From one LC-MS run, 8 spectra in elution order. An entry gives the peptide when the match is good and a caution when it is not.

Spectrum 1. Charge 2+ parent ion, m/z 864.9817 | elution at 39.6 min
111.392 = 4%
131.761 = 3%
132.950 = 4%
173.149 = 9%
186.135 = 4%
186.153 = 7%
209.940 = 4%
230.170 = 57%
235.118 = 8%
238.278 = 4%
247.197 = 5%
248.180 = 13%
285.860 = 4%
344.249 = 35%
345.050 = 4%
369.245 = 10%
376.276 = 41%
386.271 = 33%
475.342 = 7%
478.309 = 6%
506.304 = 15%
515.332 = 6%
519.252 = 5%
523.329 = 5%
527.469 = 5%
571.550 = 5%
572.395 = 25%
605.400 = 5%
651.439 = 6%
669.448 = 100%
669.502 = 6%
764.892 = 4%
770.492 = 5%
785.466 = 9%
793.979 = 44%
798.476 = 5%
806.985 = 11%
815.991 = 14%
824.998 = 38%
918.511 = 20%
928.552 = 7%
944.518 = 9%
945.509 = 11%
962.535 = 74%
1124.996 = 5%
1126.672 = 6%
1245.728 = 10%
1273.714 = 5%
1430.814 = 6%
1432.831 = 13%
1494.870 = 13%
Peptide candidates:
  [TMT6plex]-RHPT[Phospho]GTTPPVK[TMT6plex] (prob. 0.70)
  [TMT6plex]-RHPTGT[Phospho]TPPVK[TMT6plex] (prob. 0.20)
  [TMT6plex]-RHPTGTT[Phospho]PPVK[TMT6plex] (prob. 0.10)
Same sequence; the site is what is uncertain.
Matched peaks for the first candidate: y1+ = 376.276 | y2+ = 475.342 | y3+ = 572.395 | y4+ = 669.448 | y5+ = 770.492 | y7+ = 928.552 | b1+ = 386.271 | b2+ = 523.329 | y4-H2O+ = 651.439 | y10-H3PO4+ = 1245.728 | b2-NH3+ = 506.304 | b7-H3PO4+ = 962.535 | p-H3PO4++ = 815.991 | HP internal = 235.118 | tag ion = 230.170

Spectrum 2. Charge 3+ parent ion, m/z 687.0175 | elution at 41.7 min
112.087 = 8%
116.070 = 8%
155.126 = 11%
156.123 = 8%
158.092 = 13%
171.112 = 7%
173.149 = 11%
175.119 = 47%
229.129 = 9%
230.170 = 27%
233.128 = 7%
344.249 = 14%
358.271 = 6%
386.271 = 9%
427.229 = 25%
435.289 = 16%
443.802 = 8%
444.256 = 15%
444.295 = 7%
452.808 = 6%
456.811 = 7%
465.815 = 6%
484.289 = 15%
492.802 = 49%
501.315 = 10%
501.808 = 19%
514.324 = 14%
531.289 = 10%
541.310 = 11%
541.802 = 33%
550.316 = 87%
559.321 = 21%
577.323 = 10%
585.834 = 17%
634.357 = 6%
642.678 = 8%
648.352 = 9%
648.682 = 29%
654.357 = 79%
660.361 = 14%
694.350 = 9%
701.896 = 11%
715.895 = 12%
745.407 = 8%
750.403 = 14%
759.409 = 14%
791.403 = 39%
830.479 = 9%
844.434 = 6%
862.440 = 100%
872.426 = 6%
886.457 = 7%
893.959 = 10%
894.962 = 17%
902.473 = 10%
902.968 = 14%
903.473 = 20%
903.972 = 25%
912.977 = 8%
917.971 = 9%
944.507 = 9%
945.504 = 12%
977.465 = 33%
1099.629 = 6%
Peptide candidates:
  [TMT6plex]-RK[TMT6plex]GS[Phospho]DDAPYSPTAR (prob. 0.99)
Elemental formula: C79[13C]8H142N23[15N]2O30P
Precursor error: +0.3 ppm
Cleavages seen: 8 of 13
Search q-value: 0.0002
Residues whose order the peaks leave open: K2-D5, P11-A13
Matched peaks: y1+ = 175.119 | y4+ = 444.256 | y5+ = 531.289 | y6+ = 694.350 | y7+ = 791.403 | y8+ = 862.440 | y9+ = 977.465 | b1+ = 386.271 | y1-NH3+ = 158.092 | y2-NH3+ = 229.129 | y4-NH3+ = 427.229 | y8-H2O+ = 844.434 | b4-H3PO4++ = 435.289 | b5-H3PO4++ = 492.802 | b6-H3PO4+ = 1099.629 | b6-H3PO4++ = 550.316 | b7-H3PO4++ = 585.834 | b8-H3PO4++ = 634.357 | b9-H3PO4++ = 715.895 | b10-H3PO4++ = 759.409 | p-H3PO4+++ = 654.357 | immonium R-NH3 = 112.087 | tag ion = 230.170

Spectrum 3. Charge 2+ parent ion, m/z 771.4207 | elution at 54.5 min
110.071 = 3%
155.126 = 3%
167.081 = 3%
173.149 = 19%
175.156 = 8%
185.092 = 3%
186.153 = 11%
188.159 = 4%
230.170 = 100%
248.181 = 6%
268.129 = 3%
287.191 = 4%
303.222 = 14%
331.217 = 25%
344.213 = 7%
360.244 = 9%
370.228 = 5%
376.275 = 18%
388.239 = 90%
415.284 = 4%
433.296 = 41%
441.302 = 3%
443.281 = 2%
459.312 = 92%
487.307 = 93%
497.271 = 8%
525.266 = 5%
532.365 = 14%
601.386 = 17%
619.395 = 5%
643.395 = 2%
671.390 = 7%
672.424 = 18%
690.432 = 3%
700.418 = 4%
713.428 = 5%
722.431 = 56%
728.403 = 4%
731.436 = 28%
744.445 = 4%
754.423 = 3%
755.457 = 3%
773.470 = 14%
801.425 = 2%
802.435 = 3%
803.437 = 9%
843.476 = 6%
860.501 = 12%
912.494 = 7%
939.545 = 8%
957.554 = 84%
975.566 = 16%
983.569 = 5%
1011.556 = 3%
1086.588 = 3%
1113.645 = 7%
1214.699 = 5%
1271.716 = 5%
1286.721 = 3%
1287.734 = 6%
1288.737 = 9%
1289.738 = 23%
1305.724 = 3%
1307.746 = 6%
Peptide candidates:
  [TMT6plex]-TGVPSTAS[Phospho]VGK[TMT6plex] (prob. 0.90)
  [TMT6plex]-TGVPST[Phospho]ASVGK[TMT6plex] (prob. 0.05)
Same sequence; the site is what is uncertain.
Elemental formula: C58[13C]8H115N14[15N]2O23P
Precursor error: +0.1 ppm
Cleavages seen: 8 of 10
Residues whose order the peaks leave open: P4-S5, T6-A7
Matched peaks for the first candidate: y1+ = 376.275 | y2+ = 433.296 | y3+ = 532.365 | b1+ = 331.217 | b2+ = 388.239 | b3+ = 487.307 | b5+ = 671.390 | b7+ = 843.476 | y2-H2O+ = 415.284 | y4-H3PO4+ = 601.386 | y5-H3PO4+ = 672.424 | y6-H3PO4+ = 773.470 | y7-H3PO4+ = 860.501 | y8-H3PO4+ = 957.554 | y10-H3PO4+ = 1113.645 | b2-H2O+ = 370.228 | b6-H2O+ = 754.423 | b8-H3PO4+ = 912.494 | b9-H3PO4+ = 1011.556 | a1+ = 303.222 | a2+ = 360.244 | a3+ = 459.312 | a5+ = 643.395 | p-H3PO4++ = 722.431 | PS-H2O internal = 167.081 | PS internal = 185.092 | tag ion = 230.170

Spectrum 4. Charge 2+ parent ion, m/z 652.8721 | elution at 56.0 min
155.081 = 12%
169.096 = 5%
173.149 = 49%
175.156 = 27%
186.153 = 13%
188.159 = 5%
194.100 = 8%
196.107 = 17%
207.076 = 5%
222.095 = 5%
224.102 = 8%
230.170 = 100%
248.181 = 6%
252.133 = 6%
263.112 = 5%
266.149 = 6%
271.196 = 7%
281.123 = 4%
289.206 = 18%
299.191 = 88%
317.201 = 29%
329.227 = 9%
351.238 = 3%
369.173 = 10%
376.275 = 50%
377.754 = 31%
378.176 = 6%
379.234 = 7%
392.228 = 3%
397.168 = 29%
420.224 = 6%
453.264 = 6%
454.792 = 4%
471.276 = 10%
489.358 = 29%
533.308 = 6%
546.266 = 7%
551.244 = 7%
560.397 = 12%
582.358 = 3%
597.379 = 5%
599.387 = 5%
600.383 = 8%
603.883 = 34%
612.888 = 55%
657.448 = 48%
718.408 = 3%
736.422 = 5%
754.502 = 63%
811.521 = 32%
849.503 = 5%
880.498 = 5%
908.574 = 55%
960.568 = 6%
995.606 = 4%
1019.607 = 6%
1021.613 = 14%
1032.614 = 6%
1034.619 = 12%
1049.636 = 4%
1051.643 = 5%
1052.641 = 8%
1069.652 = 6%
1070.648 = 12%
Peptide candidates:
  [TMT6plex]-S[Phospho]PGPPALK[TMT6plex] (prob. 0.99)
Elemental formula: C51[13C]8H100N11[15N]2O17P
Precursor error: -0.8 ppm
Cleavages seen: 7 of 7
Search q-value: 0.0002
Residues whose order the peaks leave open: none
Matched peaks: y1+ = 376.275 | y2+ = 489.358 | y3+ = 560.397 | y4+ = 657.448 | y4++ = 329.227 | y5+ = 754.502 | y5++ = 377.754 | y6+ = 811.521 | y7+ = 908.574 | y7++ = 454.792 | b1+ = 397.168 | b3+ = 551.244 | b3-H3PO4+ = 453.264 | b6-H3PO4+ = 718.408 | a1+ = 369.173 | p-H3PO4++ = 603.883 | PGP internal = 252.133 | PPA internal = 266.149 | PPAL internal = 379.234 | PGPPA internal = 420.224 | PGPPAL internal = 533.308 | tag ion = 230.170

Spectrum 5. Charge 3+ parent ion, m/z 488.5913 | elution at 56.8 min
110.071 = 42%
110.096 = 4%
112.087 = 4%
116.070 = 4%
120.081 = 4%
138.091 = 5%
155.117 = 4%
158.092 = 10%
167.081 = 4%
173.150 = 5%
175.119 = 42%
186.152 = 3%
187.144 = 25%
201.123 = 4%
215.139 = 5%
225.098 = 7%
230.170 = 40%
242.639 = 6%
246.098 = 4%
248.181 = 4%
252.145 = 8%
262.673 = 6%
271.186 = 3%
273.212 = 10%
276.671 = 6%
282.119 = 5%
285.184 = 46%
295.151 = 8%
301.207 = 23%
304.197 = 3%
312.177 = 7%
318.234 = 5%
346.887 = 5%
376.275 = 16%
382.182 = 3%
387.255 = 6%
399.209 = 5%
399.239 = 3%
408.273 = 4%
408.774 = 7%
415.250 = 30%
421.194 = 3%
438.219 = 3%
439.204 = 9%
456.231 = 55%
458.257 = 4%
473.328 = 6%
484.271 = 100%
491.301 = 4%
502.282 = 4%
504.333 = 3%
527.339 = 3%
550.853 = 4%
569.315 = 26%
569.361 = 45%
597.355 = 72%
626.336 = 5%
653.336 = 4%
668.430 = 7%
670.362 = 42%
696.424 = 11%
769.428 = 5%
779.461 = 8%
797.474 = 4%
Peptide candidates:
  [TMT6plex]-ANS[Phospho]LVTLGSHR (prob. 0.99)
Elemental formula: C56[13C]4H104N18[15N]O21P
Precursor error: +1.7 ppm
Cleavages seen: 9 of 10
Residues whose order the peaks leave open: S3-L4
Matched peaks: y1+ = 175.119 | y2+ = 312.177 | y3+ = 399.209 | y4+ = 456.231 | y5+ = 569.315 | y6+ = 670.362 | y7+ = 769.428 | b1+ = 301.207 | b2+ = 415.250 | y1-NH3+ = 158.092 | y2-NH3+ = 295.151 | y3-NH3+ = 382.182 | y4-H2O+ = 438.219 | y4-NH3+ = 439.204 | y6-NH3+ = 653.336 | b3-H3PO4+ = 484.271 | b4-H3PO4+ = 597.355 | b5-H3PO4+ = 696.424 | b6-H3PO4+ = 797.474 | a1+ = 273.212 | a2+ = 387.255 | TL-CO internal = 187.144 | VT internal = 201.123 | TL internal = 215.139 | SH internal = 225.098 | GSH internal = 282.119 | immonium H = 110.071 | immonium R-NH3 = 112.087 | tag ion = 230.170

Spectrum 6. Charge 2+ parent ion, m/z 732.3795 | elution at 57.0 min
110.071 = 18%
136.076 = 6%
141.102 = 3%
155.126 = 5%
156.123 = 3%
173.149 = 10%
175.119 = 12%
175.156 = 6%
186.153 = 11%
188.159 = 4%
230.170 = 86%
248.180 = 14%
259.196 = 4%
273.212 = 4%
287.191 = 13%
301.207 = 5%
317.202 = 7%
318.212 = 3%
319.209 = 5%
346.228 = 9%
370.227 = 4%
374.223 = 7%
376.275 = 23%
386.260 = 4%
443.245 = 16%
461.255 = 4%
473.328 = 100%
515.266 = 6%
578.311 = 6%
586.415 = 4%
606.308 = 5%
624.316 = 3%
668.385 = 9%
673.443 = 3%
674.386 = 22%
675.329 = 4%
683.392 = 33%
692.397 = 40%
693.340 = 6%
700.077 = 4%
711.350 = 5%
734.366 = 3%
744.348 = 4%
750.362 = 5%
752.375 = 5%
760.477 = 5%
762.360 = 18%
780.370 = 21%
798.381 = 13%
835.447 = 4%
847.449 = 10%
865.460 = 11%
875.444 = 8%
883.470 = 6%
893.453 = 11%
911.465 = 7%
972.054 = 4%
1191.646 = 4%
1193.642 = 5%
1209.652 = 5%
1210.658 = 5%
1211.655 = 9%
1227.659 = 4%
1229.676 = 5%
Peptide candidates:
  [TMT6plex]-GSSYS[Phospho]SIPK[TMT6plex] (prob. 0.45)
  [TMT6plex]-GSSYSS[Phospho]IPK[TMT6plex] (prob. 0.30)
  [TMT6plex]-GSS[Phospho]YSSIPK[TMT6plex] (prob. 0.20)
Same sequence; the site is what is uncertain.
Matched peaks for the first candidate: y1+ = 376.275 | y2+ = 473.328 | y3+ = 586.415 | y4+ = 673.443 | b1+ = 287.191 | b2+ = 374.223 | b3+ = 461.255 | b4+ = 624.316 | b3-H2O+ = 443.245 | b4-H2O+ = 606.308 | b5-H3PO4+ = 693.340 | b6-H3PO4+ = 780.370 | b7-H3PO4+ = 893.453 | a1+ = 259.196 | a2+ = 346.228 | p-H3PO4++ = 683.392 | immonium Y = 136.076 | tag ion = 230.170

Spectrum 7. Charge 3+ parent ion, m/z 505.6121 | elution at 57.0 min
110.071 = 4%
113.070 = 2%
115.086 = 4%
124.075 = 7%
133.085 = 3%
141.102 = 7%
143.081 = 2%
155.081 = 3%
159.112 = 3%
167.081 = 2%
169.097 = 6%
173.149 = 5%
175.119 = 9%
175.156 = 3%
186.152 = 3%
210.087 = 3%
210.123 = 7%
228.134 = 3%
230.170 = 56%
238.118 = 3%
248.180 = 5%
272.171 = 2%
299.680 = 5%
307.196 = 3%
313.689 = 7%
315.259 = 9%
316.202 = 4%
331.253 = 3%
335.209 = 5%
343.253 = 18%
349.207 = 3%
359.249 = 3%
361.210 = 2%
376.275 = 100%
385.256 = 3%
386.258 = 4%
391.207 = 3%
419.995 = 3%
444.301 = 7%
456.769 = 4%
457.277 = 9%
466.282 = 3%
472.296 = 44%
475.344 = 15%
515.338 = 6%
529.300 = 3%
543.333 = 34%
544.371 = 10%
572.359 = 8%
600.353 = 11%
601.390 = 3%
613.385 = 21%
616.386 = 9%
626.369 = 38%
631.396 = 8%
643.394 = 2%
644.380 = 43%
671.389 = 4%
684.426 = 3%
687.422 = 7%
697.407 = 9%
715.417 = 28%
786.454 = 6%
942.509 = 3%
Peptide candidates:
  [TMT6plex]-LEATAASS[Phospho]VK[TMT6plex] (prob. 0.75)
  [TMT6plex]-LEATAAS[Phospho]SVK[TMT6plex] (prob. 0.25)
Same sequence; the site is what is uncertain.
Matched peaks for the first candidate: y1+ = 376.275 | y2+ = 475.344 | b1+ = 343.253 | b2+ = 472.296 | b3+ = 543.333 | b4+ = 644.380 | b5+ = 715.417 | b6+ = 786.454 | y1-NH3+ = 359.249 | y4-H3PO4+ = 631.396 | y4-H3PO4++ = 316.202 | b4-H2O+ = 626.369 | b5-H2O+ = 697.407 | b8-H3PO4+ = 942.509 | a1+ = 315.259 | a2+ = 444.301 | a3+ = 515.338 | a4+ = 616.386 | a5+ = 687.422 | AA-CO internal = 115.086 | AA internal = 143.081 | tag ion = 230.170

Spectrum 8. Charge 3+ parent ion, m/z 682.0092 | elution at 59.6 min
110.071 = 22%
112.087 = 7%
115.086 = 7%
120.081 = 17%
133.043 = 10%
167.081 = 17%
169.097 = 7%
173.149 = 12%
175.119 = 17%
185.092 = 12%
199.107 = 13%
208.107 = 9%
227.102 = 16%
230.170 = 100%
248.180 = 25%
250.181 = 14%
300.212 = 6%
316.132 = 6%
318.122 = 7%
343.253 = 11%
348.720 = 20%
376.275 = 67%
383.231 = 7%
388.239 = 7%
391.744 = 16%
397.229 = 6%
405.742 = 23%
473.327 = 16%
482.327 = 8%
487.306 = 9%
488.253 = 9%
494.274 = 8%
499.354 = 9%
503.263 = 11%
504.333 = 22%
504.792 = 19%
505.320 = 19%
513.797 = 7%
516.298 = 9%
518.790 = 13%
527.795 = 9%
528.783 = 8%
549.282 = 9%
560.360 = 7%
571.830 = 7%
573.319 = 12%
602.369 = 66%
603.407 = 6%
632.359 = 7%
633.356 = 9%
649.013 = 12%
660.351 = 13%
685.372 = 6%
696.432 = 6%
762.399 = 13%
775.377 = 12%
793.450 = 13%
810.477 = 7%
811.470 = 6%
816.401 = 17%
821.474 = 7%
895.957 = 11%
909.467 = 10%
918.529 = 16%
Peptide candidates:
  [TMT6plex]-LRQS[Phospho]NPEFC[Carbamidomethyl]PEK[TMT6plex] isolated at M+1 (prob. 0.90)
Elemental formula: C80[13C]8H142N21[15N]2O28PS
Cleavages seen: 7 of 11
Residues whose order the peaks leave open: Q3-E7
Matched peaks: y1+ = 376.275 | y2+ = 505.320 | y3+ = 602.369 | y4+ = 762.399 | y5+ = 909.467 | b1+ = 343.253 | b2+ = 499.354 | b2++ = 250.181 | y2-H2O+ = 487.306 | b2-NH3+ = 482.327 | b4-H3PO4+ = 696.432 | b4-H3PO4++ = 348.720 | b5-H3PO4+ = 810.477 | b5-H3PO4++ = 405.742 | b7-H3PO4++ = 518.790 | p-H3PO4+++ = 649.013 | immonium R-NH3 = 112.087 | immonium F = 120.081 | immonium C(cam) = 133.043 | tag ion = 230.170

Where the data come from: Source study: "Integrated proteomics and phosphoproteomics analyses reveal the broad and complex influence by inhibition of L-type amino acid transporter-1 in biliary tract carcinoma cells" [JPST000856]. The sample was sourced from Homo sapiens. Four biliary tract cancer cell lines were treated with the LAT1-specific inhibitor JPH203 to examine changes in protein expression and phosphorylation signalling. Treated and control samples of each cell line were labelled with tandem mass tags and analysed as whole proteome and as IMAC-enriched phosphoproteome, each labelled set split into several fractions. Sample conditions: strain: HuCCT1; material: biliary tract cancer cells; extract: IMAC phosphopeptide enrichment. Digestion was done with trypsin. The measurements were made on Q Exactive.